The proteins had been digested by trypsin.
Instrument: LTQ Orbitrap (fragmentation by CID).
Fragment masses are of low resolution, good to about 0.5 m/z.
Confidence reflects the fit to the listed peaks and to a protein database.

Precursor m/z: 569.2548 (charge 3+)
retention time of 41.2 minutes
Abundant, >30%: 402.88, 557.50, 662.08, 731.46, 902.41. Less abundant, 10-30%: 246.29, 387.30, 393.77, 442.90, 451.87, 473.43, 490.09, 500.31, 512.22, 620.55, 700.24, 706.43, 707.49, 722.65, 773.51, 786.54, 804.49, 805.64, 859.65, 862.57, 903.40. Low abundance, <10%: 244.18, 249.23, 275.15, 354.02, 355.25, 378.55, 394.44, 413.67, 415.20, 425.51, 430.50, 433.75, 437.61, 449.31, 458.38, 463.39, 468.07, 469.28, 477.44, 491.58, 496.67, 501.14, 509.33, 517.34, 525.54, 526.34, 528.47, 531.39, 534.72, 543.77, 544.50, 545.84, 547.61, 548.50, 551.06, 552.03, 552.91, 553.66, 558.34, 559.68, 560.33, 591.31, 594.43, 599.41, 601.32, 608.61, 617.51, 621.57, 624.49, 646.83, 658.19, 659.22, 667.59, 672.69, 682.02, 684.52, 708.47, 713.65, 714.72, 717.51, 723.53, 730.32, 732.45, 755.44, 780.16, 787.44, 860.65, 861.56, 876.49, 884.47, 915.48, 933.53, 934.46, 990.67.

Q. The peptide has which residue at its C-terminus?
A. That is lysine (K).

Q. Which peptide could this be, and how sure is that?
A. YGHNEGDEPSFTQPK, probability 0.99

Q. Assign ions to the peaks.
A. 731.46 is b13++; 402.88 is y7++; 902.41 is b8; 804.49 is y7; 451.87 is b8++; 500.31 is b9++; 773.51 is b7; 707.49 is y6; 620.55 is y5; 442.90 is b8-H2O++; 473.43 is y4; 903.40 is b8 iso1; 786.54 is y7-H2O; 805.64 is y7 iso1; 387.30 is b7++; 543.77 is b10++; 787.44 is y7-H2O iso1; 244.18 is y2; 601.32 is b5; 708.47 is y6 iso1; 621.57 is y5 iso1; 933.53 is y8